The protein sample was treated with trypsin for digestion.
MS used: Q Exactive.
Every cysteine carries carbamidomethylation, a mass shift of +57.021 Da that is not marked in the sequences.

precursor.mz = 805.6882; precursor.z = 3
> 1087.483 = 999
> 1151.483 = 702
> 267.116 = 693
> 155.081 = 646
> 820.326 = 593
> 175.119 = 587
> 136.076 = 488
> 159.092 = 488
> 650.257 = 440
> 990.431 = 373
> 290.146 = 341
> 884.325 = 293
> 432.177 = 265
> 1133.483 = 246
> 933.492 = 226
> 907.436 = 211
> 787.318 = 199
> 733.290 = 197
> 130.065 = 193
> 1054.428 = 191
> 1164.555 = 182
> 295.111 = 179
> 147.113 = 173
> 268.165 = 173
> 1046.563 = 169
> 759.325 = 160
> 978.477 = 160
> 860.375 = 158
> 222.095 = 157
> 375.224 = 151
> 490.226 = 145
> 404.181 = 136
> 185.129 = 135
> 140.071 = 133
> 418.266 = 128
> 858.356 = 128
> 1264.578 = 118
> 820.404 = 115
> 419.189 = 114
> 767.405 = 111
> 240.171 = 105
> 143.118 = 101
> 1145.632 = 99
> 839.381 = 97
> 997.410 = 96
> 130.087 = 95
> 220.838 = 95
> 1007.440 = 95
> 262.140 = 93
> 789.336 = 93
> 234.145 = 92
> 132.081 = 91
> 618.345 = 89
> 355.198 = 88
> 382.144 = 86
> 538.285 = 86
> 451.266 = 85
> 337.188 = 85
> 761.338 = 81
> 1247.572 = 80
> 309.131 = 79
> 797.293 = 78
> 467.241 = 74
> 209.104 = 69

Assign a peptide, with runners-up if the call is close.
- MYSVNGHAFGSLPGLSM[Oxidation]CAEDR [0.99]

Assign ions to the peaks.
| m/z | ion |
|---|---|
| 175.119 | y1 |
| 290.146 | y2 |
| 419.189 | y3 |
| 490.226 | y4 |
| 650.257 | y5 |
| 797.293 | y6 |
| 884.325 | y7 |
| 997.410 | y8 |
| 1054.428 | y9 |
| 295.111 | b2 |
| 382.144 | b3 |
| 789.336 | b7 |
| 860.375 | b8 |
| 1007.440 | b9 |
| 1264.578 | b12 |
| 733.290 | y6-CH4SO |
| 820.326 | y7-CH4SO |
| 990.431 | y9-CH4SO |
| 1087.483 | y10-CH4SO |
| 1133.483 | b11-H2O |
| 267.116 | a2 |
| 761.338 | a7 |
| 155.081 | int. PG |
| 209.104 | int. HA |
| 268.165 | int. LPG |
| 309.131 | int. NGH |
| 355.198 | int. GSLP |
| 136.076 | immonium Y |

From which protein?
Ceruloplasmin (CP, F6PQ46), residues 258 to 279.

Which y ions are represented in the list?
y1, y2, y3, y4, y5, y6, y7, y8 and y9.